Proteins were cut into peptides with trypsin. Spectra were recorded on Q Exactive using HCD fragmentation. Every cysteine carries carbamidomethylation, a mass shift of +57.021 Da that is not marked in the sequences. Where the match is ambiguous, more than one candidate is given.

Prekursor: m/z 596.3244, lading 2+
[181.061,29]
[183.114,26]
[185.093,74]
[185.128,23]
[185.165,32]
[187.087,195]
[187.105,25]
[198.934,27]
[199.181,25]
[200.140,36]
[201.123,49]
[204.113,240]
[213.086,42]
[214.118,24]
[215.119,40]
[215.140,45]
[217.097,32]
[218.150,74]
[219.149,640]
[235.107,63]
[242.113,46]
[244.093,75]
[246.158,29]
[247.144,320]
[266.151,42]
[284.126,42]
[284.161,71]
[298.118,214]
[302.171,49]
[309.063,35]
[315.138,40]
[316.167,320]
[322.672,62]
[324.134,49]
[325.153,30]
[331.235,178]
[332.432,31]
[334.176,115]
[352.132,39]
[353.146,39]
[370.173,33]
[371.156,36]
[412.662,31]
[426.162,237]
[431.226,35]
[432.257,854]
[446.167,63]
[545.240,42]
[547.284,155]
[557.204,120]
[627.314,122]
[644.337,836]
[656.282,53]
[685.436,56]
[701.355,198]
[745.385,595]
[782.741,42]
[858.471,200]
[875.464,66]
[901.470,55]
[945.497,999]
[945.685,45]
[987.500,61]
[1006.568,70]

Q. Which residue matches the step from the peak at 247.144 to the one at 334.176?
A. Here the gap is 87.032, a match for serine (S) with its residue mass of 87.032.

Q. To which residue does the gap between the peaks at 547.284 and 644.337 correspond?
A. Measured gap 97.053 versus residue mass 97.053: a match to proline (P).

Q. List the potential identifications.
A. VFSITPDASVR, secure, 99%

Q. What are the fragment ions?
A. 945.497: y(9), 432.257: y(4), 644.337: y(6), 219.149: a(2), 745.385: y(7), 247.144: b(2), 316.167: b(3)-H2O, 858.471: y(8), 547.284: y(5), 627.314: y(6)-NH3, 334.176: b(3), 185.093: internal-PD-CO, 284.161: internal-SIT-H2O, 235.107: internal-FS, 322.672: y(6) 2+, 201.123: internal-SI, 302.171: internal-SIT, 215.140: internal-IT, 213.086: internal-PD, 284.126: internal-PDA, 371.156: internal-PDAS, 217.097: internal-FS-H2O, 183.114: internal-SI-H2O

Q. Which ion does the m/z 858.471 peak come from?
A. m/z 858.471 is assigned as y(8), that is, the last 8 residues (ITPDASVR), charge 1+.

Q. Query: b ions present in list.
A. b2 and b3.

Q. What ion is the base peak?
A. Assignment for m/z 945.497: y(9), i.e. the last 9 residues (SITPDASVR), charge 1+.